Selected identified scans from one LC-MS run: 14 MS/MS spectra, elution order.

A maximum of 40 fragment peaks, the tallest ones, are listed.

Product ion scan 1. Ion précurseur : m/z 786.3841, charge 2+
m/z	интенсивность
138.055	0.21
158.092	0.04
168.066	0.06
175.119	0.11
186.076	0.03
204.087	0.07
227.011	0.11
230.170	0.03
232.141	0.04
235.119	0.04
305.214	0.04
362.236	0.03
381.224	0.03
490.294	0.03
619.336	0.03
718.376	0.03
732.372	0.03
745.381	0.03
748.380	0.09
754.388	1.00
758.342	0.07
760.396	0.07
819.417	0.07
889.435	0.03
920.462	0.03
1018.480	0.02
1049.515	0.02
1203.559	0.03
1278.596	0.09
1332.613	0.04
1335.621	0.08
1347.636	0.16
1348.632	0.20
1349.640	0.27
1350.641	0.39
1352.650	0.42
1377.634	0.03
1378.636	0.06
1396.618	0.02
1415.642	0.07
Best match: [+304.2071]-GQEEATQTTM[+15.9949]R
ID confidence: 0.90
Could also be: none close
Cleavages seen: 7 of 10; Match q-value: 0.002; Organism: Mus musculus
Explained peaks: [(175.119, "y1"), (362.236, "b1"), (490.294, "b2"), (619.336, "b3"), (748.380, "b4"), (819.417, "b5"), (920.462, "b6"), (158.092, "y1-17"), (760.396, "y7-64"), (889.435, "y8-64"), (1018.480, "y9-64"), (754.388, "prec-64^2"), (305.214, "cleaved tag")]

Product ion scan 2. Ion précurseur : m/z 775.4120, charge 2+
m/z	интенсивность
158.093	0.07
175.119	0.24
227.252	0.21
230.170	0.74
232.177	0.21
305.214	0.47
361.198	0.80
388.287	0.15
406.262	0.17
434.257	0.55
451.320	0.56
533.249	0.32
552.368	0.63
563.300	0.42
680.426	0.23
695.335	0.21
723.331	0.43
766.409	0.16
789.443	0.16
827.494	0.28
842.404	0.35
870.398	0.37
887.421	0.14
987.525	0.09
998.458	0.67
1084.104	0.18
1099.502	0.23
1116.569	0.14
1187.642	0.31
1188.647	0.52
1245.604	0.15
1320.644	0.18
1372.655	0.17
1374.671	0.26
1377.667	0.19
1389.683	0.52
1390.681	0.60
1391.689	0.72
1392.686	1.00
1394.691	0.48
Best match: [+304.2071]-EEC[+57.0215]FQTK[+304.2071]
ID confidence: 0.99
Could also be: none close
Cleavages seen: 6 of 6; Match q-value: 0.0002; Organism: Mus musculus
Explained peaks: [(451.320, "y1"), (552.368, "y2"), (680.426, "y3"), (827.494, "y4"), (987.525, "y5"), (1116.569, "y6"), (434.257, "b1"), (563.300, "b2"), (723.331, "b3"), (870.398, "b4"), (998.458, "b5"), (1099.502, "b6"), (406.262, "a1"), (695.335, "a3"), (842.404, "a4"), (766.409, "prec-18^2"), (305.214, "cleaved tag")]

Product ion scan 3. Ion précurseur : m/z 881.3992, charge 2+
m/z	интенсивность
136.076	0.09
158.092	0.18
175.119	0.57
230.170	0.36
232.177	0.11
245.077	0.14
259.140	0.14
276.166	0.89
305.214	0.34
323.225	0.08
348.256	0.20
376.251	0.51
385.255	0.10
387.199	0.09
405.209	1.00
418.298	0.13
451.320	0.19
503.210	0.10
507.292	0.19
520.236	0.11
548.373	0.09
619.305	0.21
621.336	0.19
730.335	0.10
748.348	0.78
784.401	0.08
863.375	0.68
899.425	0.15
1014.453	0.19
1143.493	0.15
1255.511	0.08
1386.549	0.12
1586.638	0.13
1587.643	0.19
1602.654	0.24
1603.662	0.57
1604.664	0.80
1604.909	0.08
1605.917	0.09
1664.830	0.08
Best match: [+304.2071]-AMNYDDEVDETR
ID confidence: 0.99
Could also be: none close
Cleavages seen: 11 of 11; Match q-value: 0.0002; Organism: Mus musculus
Explained peaks: [(175.119, "y1"), (276.166, "y2"), (405.209, "y3"), (520.236, "y4"), (619.305, "y5"), (748.348, "y6"), (863.375, "y7"), (1255.511, "y10"), (1386.549, "y11"), (376.251, "b1"), (507.292, "b2"), (621.336, "b3"), (784.401, "b4"), (899.425, "b5"), (1014.453, "b6"), (1143.493, "b7"), (158.092, "y1-17"), (259.140, "y2-17"), (387.199, "y3-18"), (503.210, "y4-17"), (730.335, "y6-18"), (348.256, "a1"), (245.077, "internal DE"), (136.076, "imm(Y)"), (305.214, "cleaved tag")]

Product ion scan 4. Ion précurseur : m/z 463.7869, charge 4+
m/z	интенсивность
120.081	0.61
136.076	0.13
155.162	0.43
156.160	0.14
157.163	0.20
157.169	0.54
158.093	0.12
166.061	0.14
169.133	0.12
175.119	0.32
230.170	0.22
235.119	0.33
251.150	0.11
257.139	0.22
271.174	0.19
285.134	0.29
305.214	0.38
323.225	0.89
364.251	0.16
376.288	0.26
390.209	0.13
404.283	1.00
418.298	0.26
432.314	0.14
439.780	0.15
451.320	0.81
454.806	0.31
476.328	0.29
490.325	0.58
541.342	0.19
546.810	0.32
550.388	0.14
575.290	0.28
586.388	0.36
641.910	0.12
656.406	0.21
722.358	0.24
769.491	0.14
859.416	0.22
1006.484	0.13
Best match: [+304.2071]-LTHLHEGLPVK[+304.2071]
ID confidence: 0.99
Could also be: none close
Cleavages seen: 6 of 10; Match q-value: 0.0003; Organism: Mus musculus
Explained peaks: [(451.320, "y1"), (550.388, "y2"), (418.298, "b1"), (656.406, "b3"), (769.491, "b4"), (546.810, "b7^2"), (305.214, "cleaved tag")]

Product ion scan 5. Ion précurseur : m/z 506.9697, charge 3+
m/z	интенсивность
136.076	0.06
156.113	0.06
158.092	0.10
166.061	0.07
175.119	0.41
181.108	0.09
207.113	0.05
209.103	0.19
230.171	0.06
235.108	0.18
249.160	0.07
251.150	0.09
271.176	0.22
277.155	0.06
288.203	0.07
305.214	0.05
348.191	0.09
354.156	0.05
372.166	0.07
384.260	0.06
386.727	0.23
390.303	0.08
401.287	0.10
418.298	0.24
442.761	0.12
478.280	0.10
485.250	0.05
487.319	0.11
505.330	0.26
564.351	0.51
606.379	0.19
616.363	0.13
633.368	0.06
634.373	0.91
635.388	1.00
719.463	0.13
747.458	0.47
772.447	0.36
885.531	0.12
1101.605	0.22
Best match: [+304.2071]-LSELHAYILR
ID confidence: 0.99
Could also be: none close
Cleavages seen: 9 of 9; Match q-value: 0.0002
Explained peaks: [(175.119, "y1"), (288.203, "y2"), (401.287, "y3"), (564.351, "y4"), (635.388, "y5"), (772.447, "y6"), (386.727, "y6^2"), (885.531, "y7"), (1101.605, "y9"), (418.298, "b1"), (505.330, "b2"), (634.373, "b3"), (747.458, "b4"), (442.761, "b5^2"), (478.280, "b6^2"), (158.092, "y1-17"), (271.176, "y2-17"), (384.260, "y3-17"), (487.319, "b2-18"), (390.303, "a1"), (606.379, "a3"), (719.463, "a4"), (181.108, "internal HA-28"), (207.113, "internal AY-28"), (209.103, "internal HA"), (235.108, "internal AY"), (249.160, "internal YI-28"), (251.150, "internal LH"), (277.155, "internal YI"), (348.191, "internal AYI"), (372.166, "internal HAY"), (485.250, "internal LHAY"), (136.076, "imm(Y)"), (305.214, "cleaved tag")]

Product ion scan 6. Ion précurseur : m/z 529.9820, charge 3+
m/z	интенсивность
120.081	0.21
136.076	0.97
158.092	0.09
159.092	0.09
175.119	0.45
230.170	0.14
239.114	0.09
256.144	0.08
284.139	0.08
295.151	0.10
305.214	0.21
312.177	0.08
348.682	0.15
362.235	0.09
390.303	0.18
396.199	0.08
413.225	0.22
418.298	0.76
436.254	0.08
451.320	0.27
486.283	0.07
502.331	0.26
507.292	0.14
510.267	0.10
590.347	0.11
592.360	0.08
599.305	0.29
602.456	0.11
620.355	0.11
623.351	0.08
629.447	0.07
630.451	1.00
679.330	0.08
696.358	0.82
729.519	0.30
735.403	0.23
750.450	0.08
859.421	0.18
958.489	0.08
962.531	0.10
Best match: [+304.2071]-LLVVYPWTHR
ID confidence: 0.99
Could also be: none close
Cleavages seen: 8 of 9; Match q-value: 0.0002; Organism: Mus musculus
Explained peaks: [(175.119, "y1"), (312.177, "y2"), (413.225, "y3"), (599.305, "y4"), (696.358, "y5"), (348.682, "y5^2"), (859.421, "y6"), (958.489, "y7"), (418.298, "b1"), (630.451, "b3"), (729.519, "b4"), (158.092, "y1-17"), (295.151, "y2-17"), (396.199, "y3-17"), (679.330, "y5-17"), (390.303, "a1"), (602.456, "a3"), (239.114, "internal TH"), (256.144, "internal PW-28"), (284.139, "internal PW"), (136.076, "imm(Y)"), (159.092, "imm(W)"), (305.214, "cleaved tag")]

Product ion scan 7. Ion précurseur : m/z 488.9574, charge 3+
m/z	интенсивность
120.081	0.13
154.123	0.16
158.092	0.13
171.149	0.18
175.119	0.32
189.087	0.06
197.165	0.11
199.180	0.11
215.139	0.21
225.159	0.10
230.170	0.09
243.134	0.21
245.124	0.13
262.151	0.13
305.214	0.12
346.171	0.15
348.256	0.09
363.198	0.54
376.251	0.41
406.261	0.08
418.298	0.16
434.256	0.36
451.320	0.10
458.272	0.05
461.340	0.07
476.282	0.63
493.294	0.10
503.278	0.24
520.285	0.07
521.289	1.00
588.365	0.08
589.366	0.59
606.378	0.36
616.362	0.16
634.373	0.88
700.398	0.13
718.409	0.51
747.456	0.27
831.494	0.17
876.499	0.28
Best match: [+304.2071]-ESILELITSR
ID confidence: 0.99
Could also be: none close
Cleavages seen: 9 of 9; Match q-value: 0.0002
Explained peaks: [(175.119, "y1"), (262.151, "y2"), (363.198, "y3"), (476.282, "y4"), (589.366, "y5"), (718.409, "y6"), (831.494, "y7"), (434.256, "b1"), (521.289, "b2"), (634.373, "b3"), (747.456, "b4"), (876.499, "b5"), (158.092, "y1-17"), (245.124, "y2-17"), (346.171, "y3-17"), (458.272, "y4-18"), (700.398, "y6-18"), (503.278, "b2-18"), (616.362, "b3-18"), (406.261, "a1"), (493.294, "a2"), (606.378, "a3"), (189.087, "internal TS"), (215.139, "internal IT"), (243.134, "internal LE"), (305.214, "cleaved tag")]

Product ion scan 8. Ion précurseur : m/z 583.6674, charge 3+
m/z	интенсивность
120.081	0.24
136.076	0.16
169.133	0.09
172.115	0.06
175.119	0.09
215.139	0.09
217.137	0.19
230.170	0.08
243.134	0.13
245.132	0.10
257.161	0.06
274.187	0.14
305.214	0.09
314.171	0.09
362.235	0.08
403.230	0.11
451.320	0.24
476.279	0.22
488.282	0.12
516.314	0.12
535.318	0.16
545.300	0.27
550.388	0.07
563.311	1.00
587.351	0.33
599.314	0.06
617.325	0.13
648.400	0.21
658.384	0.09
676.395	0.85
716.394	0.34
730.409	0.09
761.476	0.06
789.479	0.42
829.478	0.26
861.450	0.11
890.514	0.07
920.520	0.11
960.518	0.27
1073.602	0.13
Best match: [+304.2071]-GNSIIMLEALERV
ID confidence: 0.99
Could also be: none close
Cleavages seen: 11 of 12; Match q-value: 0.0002; Organism: Mus musculus
Explained peaks: [(274.187, "y2"), (403.230, "y3"), (516.314, "y4"), (587.351, "y5"), (716.394, "y6"), (829.478, "y7"), (960.518, "y8"), (1073.602, "y9"), (362.235, "b1"), (476.279, "b2"), (563.311, "b3"), (676.395, "b4"), (789.479, "b5"), (920.520, "b6"), (257.161, "y2-17"), (545.300, "b3-18"), (658.384, "b4-18"), (535.318, "a3"), (648.400, "a4"), (215.139, "internal LE-28"), (217.137, "internal IM-28"), (243.134, "internal LE"), (245.132, "internal IM"), (314.171, "internal LEA"), (305.214, "cleaved tag")]

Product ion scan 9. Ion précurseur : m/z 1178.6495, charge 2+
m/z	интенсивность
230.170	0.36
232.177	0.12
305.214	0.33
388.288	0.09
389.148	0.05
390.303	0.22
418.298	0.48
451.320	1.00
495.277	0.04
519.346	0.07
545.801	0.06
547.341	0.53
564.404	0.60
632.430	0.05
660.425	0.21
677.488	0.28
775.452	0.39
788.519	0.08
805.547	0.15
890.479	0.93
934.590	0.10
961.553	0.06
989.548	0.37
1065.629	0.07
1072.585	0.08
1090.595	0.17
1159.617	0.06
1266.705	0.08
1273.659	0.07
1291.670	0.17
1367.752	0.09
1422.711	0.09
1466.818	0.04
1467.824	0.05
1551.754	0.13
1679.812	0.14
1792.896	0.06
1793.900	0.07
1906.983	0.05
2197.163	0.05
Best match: [+304.2071]-LELDDVTSNMEQIIK[+304.2071]
ID confidence: 0.99
Could also be: none close
Cleavages seen: 13 of 14; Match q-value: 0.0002
Explained peaks: [(451.320, "y1"), (564.404, "y2"), (677.488, "y3"), (805.547, "y4"), (934.590, "y5"), (1065.629, "y6"), (1266.705, "y8"), (1367.752, "y9"), (1466.818, "y10"), (418.298, "b1"), (547.341, "b2"), (660.425, "b3"), (775.452, "b4"), (890.479, "b5"), (989.548, "b6"), (1090.595, "b7"), (1291.670, "b9"), (1422.711, "b10"), (1551.754, "b11"), (1679.812, "b12"), (1792.896, "b13"), (788.519, "y4-17"), (1072.585, "b7-18"), (1159.617, "b8-18"), (1273.659, "b9-18"), (390.303, "a1"), (519.346, "a2"), (632.430, "a3"), (961.553, "a6"), (389.148, "internal MEQ"), (305.214, "cleaved tag"), (1467.824, "y10 M+1"), (1793.900, "b13 M+1")]

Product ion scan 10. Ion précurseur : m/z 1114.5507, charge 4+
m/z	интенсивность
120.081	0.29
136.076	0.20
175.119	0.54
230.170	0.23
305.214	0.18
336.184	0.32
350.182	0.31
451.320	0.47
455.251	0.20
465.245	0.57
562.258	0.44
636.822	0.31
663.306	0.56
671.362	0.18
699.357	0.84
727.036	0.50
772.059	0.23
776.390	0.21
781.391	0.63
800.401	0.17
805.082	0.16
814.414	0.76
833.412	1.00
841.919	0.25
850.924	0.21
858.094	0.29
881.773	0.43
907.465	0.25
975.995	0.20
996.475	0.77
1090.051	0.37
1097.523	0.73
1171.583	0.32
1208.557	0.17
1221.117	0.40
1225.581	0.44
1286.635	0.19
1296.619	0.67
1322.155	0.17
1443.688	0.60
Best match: [+304.2071]-C[+57.0215]PHPLTFDVNNTLHLDYVMAAANLFAQTYGLTGSQDR
ID confidence: 0.99
Could also be: none close
Cleavages seen: 23 of 36; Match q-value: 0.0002; Organism: Mus musculus
Explained peaks: [(175.119, "y1"), (562.258, "y5"), (663.306, "y6"), (776.390, "y7"), (833.412, "y8"), (996.475, "y9"), (1097.523, "y10"), (1225.581, "y11"), (1296.619, "y12"), (1443.688, "y13"), (465.245, "b1"), (699.357, "b3"), (350.182, "b3^2"), (455.251, "b5^2"), (636.822, "b8^2"), (800.401, "b11^2"), (850.924, "b12^2"), (907.465, "b13^2"), (975.995, "b14^2"), (1090.051, "b16^2"), (727.036, "b16^3"), (1171.583, "b17^2"), (781.391, "b17^3"), (1221.117, "b18^2"), (814.414, "b18^3"), (1286.635, "b19^2"), (858.094, "b19^3"), (1322.155, "b20^2"), (881.773, "b20^3"), (1208.557, "y11-17"), (841.919, "b12-18^2"), (671.362, "a3"), (120.081, "imm(F)"), (136.076, "imm(Y)"), (305.214, "cleaved tag")]

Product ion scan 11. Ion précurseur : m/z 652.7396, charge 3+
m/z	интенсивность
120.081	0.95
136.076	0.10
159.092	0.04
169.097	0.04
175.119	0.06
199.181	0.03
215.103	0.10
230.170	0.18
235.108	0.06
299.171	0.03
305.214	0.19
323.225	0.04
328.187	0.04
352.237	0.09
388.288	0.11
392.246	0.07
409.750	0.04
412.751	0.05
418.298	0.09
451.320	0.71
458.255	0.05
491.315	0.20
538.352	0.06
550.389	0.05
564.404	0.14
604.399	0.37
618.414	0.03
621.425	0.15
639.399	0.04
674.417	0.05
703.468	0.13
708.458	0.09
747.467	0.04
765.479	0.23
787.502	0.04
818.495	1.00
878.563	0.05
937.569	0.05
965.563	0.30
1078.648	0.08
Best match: [+304.2071]-SVLVDFLIGSGLK[+304.2071]
ID confidence: 0.99
Could also be: none close
Cleavages seen: 12 of 12; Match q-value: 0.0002; Organism: Mus musculus
Explained peaks: [(451.320, "y1"), (564.404, "y2"), (621.425, "y3"), (708.458, "y4"), (765.479, "y5"), (878.563, "y6"), (392.246, "b1"), (491.315, "b2"), (604.399, "b3"), (703.468, "b4"), (818.495, "b5"), (965.563, "b6"), (1078.648, "b7"), (747.467, "y5-18"), (937.569, "a6"), (215.103, "internal VD"), (328.187, "internal LVD"), (120.081, "imm(F)"), (305.214, "cleaved tag")]

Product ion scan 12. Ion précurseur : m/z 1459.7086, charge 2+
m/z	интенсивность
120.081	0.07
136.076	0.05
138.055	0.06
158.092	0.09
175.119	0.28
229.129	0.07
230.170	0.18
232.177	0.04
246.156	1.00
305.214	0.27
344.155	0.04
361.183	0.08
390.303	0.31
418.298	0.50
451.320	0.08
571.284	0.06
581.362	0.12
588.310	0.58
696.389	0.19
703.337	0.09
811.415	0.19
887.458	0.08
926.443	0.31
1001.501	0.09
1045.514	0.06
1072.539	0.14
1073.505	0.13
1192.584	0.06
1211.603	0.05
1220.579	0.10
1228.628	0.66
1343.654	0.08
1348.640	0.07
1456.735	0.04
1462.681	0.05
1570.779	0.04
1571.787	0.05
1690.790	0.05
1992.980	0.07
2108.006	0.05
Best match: [+304.2071]-IYDDDFFQNLDGVANALDNIDAR
ID confidence: 0.99
Could also be: none close
Cleavages seen: 19 of 22; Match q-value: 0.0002; Organism: Mus musculus
Explained peaks: [(175.119, "y1"), (246.156, "y2"), (361.183, "y3"), (588.310, "y5"), (703.337, "y6"), (887.458, "y8"), (1001.501, "y9"), (1072.539, "y10"), (1228.628, "y12"), (1343.654, "y13"), (1456.735, "y14"), (1570.779, "y15"), (1992.980, "y18"), (2108.006, "y19"), (418.298, "b1"), (581.362, "b2"), (696.389, "b3"), (811.415, "b4"), (926.443, "b5"), (1073.505, "b6"), (1220.579, "b7"), (1348.640, "b8"), (1462.681, "b9"), (1690.790, "b11"), (158.092, "y1-17"), (229.129, "y2-17"), (344.155, "y3-17"), (571.284, "y5-17"), (1211.603, "y12-17"), (390.303, "a1"), (1045.514, "a6"), (1192.584, "a7"), (120.081, "imm(F)"), (136.076, "imm(Y)"), (305.214, "cleaved tag"), (1571.787, "y15 M+1")]

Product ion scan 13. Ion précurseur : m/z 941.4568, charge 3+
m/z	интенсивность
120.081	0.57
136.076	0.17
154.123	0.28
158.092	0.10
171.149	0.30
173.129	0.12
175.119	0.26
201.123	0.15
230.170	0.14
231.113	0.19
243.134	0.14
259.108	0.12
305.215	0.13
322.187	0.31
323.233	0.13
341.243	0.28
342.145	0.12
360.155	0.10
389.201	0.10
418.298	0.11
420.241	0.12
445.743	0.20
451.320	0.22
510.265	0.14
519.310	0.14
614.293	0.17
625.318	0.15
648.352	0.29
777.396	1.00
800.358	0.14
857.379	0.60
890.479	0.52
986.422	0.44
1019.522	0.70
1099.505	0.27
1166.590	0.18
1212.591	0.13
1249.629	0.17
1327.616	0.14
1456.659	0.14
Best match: [+304.2071]-DVEELEFTVEDLIEGGEYEFR
ID confidence: 0.99
Could also be: none close
Cleavages seen: 17 of 20; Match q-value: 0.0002; Organism: Mus musculus
Explained peaks: [(175.119, "y1"), (322.187, "y2"), (614.293, "y4"), (800.358, "y6"), (857.379, "y7"), (986.422, "y8"), (1099.505, "y9"), (1212.591, "y10"), (1327.616, "y11"), (1456.659, "y12"), (420.241, "b1"), (519.310, "b2"), (648.352, "b3"), (777.396, "b4"), (890.479, "b5"), (1019.522, "b6"), (1166.590, "b7"), (158.092, "y1-17"), (1249.629, "b8-18"), (173.129, "internal TV-28"), (201.123, "internal TV"), (243.134, "internal EL"), (120.081, "imm(F)"), (136.076, "imm(Y)"), (305.215, "cleaved tag")]

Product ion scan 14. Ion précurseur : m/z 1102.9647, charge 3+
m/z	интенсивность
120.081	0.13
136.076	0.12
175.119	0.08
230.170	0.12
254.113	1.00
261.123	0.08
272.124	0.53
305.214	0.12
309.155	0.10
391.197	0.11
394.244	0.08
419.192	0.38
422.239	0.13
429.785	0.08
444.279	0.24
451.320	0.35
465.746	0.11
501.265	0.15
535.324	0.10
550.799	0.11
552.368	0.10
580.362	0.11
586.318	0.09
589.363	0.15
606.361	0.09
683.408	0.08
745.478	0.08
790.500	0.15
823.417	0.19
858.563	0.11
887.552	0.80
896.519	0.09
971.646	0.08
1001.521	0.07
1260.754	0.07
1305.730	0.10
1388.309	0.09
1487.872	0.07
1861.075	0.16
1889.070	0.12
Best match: [+42.0106]-TQFLPPNLLALFAPRDPIPYLPPLEK[+304.2071]
ID confidence: 0.90
Could also be: none close
Cleavages seen: 8 of 25; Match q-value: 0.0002; Organism: Mus musculus
Explained peaks: [(451.320, "y1"), (580.362, "y2"), (790.500, "y4"), (887.552, "y5"), (444.279, "y5^2"), (1260.754, "y8"), (1388.309, "y22^2"), (272.124, "b2"), (419.192, "b3"), (254.113, "b2-18"), (391.197, "a3"), (261.123, "internal PY"), (309.155, "internal PPN"), (422.239, "internal LPPN"), (535.324, "internal PPNLL"), (606.361, "internal PPNLLA"), (120.081, "imm(F)"), (136.076, "imm(Y)"), (305.214, "cleaved tag")]

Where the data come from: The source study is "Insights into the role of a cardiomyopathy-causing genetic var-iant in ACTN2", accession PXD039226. The origin of the sample is Mus musculus. The study asks how the cardiomyopathy-causing Actn2 p.Met228Thr missense variant affects the developing heart, using homozygous mouse embryos, which die before birth. Ventricles from wild-type and homozygous E15.5 embryos (6 per group) were compared by TMT-labelled quantitative proteomics, multiplexed in a single run. Recorded for this sample: strain: C57BL/6J; material: embryonic heart ventricle; time: embryonic day 15.5; multiplexed genotypes: wild type and homozygous Actn2 p.Met228Thr (6 each). The enzyme used for digestion was trypsin. The mass spectrometer was Q Exactive HF.